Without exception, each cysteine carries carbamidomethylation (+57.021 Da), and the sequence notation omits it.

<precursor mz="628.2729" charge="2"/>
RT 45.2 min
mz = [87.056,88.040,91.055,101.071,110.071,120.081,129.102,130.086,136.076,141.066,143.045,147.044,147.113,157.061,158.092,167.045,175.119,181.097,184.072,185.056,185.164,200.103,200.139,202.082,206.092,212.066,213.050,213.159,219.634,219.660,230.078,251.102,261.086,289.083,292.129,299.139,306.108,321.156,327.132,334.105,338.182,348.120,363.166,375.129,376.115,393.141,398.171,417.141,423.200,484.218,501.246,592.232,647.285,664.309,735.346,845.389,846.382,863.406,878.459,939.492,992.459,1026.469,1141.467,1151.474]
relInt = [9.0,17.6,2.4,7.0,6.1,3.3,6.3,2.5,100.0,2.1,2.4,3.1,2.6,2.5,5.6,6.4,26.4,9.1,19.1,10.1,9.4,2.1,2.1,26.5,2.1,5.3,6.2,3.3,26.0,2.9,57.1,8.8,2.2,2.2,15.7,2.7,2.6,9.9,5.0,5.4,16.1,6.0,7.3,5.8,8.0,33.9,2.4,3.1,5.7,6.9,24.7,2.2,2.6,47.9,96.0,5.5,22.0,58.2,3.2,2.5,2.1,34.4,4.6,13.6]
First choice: NDYQAYYYR
Match confidence: 0.99
Modifications: none; Elemental formula: C58H74N14O18; Calculated mass: 1254.5306 Da; Explained intensity: 78%; Bond coverage: 7 of 8; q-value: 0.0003; Taxon: Drosophila melanogaster
Fragment assignments: a1 = 87.056 | imm. D = 88.040 | imm. Q = 101.071 | imm. Y = 136.076 | y1-NH3 = 158.092 | y1 = 175.119 | int QA = 200.103 | a2 = 202.082 | b2-H2O = 212.066 | b2-NH3 = 213.050 | b2 = 230.078 | int YQ = 292.129 | int YY-CO = 299.139 | y2-NH3 = 321.156 | int YY = 327.132 | y2 = 338.182 | int YQA = 363.166 | b3-H2O = 375.129 | b3-NH3 = 376.115 | b3 = 393.141 | int AYY = 398.171 | y3-NH3 = 484.218 | y3 = 501.246 | b5 = 592.232 | y4-NH3 = 647.285 | y4 = 664.309 | y5 = 735.346 | y6-NH3 = 846.382 | y6 = 863.406 | y7 = 1026.469

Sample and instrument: Source organism: Drosophila melanogaster. Sample details: material: flight muscle. Proteins were cut into peptides with trypsin. Which instrument and fragmentation? Q Exactive HF and HCD.